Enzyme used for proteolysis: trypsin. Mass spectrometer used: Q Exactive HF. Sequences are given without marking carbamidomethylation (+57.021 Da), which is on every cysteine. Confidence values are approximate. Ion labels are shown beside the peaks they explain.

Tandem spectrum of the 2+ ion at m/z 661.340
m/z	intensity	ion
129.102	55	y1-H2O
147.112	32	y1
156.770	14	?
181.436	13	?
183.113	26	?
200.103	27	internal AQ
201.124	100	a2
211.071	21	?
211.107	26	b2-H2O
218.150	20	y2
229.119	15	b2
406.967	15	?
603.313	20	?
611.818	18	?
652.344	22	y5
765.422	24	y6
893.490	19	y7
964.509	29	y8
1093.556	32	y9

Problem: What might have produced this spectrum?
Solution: EVEAQIYRDAK, probability 99%